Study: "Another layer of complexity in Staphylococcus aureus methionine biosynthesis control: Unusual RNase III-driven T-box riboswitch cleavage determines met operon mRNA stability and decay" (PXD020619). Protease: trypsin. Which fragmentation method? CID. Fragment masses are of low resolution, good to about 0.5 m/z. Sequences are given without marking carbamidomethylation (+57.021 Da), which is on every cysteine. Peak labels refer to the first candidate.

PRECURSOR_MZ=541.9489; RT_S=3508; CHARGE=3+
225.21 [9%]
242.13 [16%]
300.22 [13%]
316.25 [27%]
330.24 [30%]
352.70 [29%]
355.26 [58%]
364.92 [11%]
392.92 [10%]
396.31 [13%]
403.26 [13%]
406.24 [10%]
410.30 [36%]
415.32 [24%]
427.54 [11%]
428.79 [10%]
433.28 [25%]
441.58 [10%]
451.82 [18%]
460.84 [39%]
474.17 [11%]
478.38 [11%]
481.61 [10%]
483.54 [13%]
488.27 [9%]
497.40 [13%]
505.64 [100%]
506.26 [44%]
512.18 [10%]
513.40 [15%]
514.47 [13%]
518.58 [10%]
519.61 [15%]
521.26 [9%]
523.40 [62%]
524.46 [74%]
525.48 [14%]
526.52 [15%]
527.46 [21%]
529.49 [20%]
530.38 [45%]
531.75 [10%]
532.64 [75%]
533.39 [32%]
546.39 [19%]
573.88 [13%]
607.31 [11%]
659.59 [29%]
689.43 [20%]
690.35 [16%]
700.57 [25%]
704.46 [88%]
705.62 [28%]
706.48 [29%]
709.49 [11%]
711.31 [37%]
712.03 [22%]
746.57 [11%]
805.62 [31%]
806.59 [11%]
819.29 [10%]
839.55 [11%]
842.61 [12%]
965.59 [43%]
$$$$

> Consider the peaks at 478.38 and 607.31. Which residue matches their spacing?
Gap 128.93: glutamate (E), residue mass 129.04.

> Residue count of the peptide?
Peptide length = 14 residues.

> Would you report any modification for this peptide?
No.

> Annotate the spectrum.
y4 = 478.38; y5 = 607.31; y6 = 704.46; y7 = 805.62; y7++ = 403.26; y8 = 965.59; y8++ = 483.54; y12++ = 700.57; b2 = 225.21; b4 = 433.28; b5 = 546.39; b6++ = 330.24; b7++ = 410.30; b8++ = 460.84; b10++ = 573.88; b4-H2O = 415.32; b8-H2O++ = 451.82; y6 M+1 = 705.62; y7 M+1 = 806.59

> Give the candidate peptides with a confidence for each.
SHAHIICTPEIFAK
Estimated confidence: 99%
Not ruled out: n/a

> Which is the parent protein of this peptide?
Uncharacterized protein (NWMN_2223, A0A0H3KA32), residues 135 to 148.